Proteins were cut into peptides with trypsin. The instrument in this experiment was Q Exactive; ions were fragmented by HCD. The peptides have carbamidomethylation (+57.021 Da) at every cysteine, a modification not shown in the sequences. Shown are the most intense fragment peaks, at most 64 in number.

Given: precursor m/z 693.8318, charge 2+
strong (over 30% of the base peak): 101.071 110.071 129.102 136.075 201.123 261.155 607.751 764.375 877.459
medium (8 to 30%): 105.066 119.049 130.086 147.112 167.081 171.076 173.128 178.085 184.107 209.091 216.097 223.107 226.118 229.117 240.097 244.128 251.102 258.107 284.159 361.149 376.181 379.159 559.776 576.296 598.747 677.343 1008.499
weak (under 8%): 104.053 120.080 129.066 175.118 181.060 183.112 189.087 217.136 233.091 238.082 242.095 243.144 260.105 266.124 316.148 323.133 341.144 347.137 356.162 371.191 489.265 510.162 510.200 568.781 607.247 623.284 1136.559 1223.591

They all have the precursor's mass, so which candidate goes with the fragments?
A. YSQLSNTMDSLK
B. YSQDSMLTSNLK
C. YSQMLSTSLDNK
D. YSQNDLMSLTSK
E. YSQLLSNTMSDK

YSQMLSTSLDNK, choice C. Ion types: b and y; matched: 7 for A, 7 for B, 16 for C, 7 for D and 7 for E.

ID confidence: firm
Peak labels:
| m/z | ion |
|---|---|
| 101.071 | imm. Q |
| 104.053 | imm. M |
| 129.102 | y1-H2O |
| 130.086 | y1-NH3 |
| 136.075 | imm. Y |
| 147.112 | y1 |
| 171.076 | internal-ST-H2O |
| 173.128 | internal-LS-CO |
| 183.112 | internal-LS-H2O |
| 189.087 | internal-ST |
| 201.123 | internal-LS |
| 216.097 | internal-SQ |
| 223.107 | a2 |
| 229.117 | internal-LD |
| 233.091 | b2-H2O |
| 243.144 | y2-H2O |
| 244.128 | y2-NH3 |
| 251.102 | b2 |
| 260.105 | internal-QM |
| 261.155 | y2 |
| 316.148 | internal-SLD |
| 347.137 | internal-SQM |
| 361.149 | b3-H2O |
| 376.181 | y3 |
| 379.159 | b3 |
| 489.265 | y4 |
| 510.200 | b4 |
| 559.776 | y10-H2O^2+ |
| 568.781 | y10^2+ |
| 576.296 | y5 |
| 623.284 | b5 |
| 677.343 | y6 |
| 764.375 | y7 |
| 877.459 | y8 |
| 1008.499 | y9 |
| 1136.559 | y10 |
| 1223.591 | y11 |